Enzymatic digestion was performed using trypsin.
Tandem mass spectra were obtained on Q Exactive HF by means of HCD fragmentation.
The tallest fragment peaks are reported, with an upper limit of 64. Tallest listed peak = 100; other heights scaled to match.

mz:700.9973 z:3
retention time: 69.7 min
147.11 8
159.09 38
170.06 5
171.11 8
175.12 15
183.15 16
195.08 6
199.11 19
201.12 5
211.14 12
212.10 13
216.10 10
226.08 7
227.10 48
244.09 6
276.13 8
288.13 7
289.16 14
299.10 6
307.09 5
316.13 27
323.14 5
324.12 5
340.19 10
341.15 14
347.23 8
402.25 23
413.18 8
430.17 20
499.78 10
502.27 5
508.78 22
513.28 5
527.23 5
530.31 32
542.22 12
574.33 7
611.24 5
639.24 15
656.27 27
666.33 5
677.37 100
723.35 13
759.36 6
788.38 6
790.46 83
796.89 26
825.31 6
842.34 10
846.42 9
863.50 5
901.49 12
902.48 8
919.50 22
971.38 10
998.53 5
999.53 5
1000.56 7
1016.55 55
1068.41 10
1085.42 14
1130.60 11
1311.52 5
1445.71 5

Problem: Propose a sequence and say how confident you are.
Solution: WENPEWENPEIFQINR
ID confidence: 99%
Alternatives: n/a

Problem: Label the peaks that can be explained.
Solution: y1 = 175.12; y2 = 289.16; y3 = 402.25; y4 = 530.31; y5 = 677.37; y6 = 790.46; y7 = 919.50; y8 = 1016.55; y8^2 = 508.78; y9 = 1130.60; y11 = 1445.71; b2 = 316.13; b3 = 430.17; b4 = 527.23; b5 = 656.27; b7 = 971.38; b10 = 1311.52; y4-NH3 = 513.28; y7-H2O = 901.49; y8-H2O = 998.53; y8-NH3 = 999.53; y8-H2O^2 = 499.78; b5-NH3 = 639.24; b6-NH3 = 825.31; b8-NH3 = 1068.41; a2 = 288.13; internal PE-CO = 199.11; internal NP = 212.10; internal EN-H2O = 226.08; internal PE = 227.10; internal EN = 244.09; internal FQ = 276.13; internal ENP-H2O = 323.14; internal PEI = 340.19; internal ENP = 341.15; internal PEW = 413.18; internal PEWE = 542.22; immonium W = 159.09